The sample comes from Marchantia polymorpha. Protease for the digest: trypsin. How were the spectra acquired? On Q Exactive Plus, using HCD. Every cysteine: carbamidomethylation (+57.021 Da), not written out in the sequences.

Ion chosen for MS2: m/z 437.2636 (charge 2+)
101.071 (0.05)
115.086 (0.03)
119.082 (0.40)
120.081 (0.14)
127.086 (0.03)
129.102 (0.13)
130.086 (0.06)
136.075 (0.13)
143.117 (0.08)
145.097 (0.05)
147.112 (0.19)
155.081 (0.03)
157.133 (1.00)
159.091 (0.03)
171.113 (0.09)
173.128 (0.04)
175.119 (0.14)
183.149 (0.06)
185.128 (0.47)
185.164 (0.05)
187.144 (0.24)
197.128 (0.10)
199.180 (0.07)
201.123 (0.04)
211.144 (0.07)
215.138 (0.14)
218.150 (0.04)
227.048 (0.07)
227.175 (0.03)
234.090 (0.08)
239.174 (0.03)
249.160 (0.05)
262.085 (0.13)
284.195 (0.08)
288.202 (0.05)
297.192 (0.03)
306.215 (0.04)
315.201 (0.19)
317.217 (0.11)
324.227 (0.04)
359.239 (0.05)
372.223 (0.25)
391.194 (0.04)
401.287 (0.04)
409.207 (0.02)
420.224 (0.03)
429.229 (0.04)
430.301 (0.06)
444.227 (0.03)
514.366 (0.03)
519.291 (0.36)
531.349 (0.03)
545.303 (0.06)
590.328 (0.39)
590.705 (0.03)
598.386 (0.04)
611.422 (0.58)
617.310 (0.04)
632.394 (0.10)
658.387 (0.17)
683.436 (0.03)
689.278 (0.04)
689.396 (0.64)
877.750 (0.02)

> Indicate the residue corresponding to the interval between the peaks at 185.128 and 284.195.
Subtraction gives 99.067, which matches the residue mass of valine (V) (99.068).

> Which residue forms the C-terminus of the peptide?
Lysine, symbol K.

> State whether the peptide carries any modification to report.
No reportable modification.

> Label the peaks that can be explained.
147.112	y1
218.150	y2
315.201	y3
372.223	y4
519.291	y5
590.328	y6
689.396	y7
185.128	b2
284.195	b3
129.102	y1-H2O
130.086	y1-NH3
201.123	y2-NH3
297.192	y3-H2O
157.133	a2
127.086	internal GP-CO
143.117	internal VA-CO
155.081	internal GP
171.113	internal VA
120.081	F immonium

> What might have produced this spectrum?
AIVAFGPAK, probability 99%
Likely co-fragmented peptide: ELTTLGIK (2+, m/z 437.77): y3 317.217, y4 430.301, y5 531.349, y6 632.394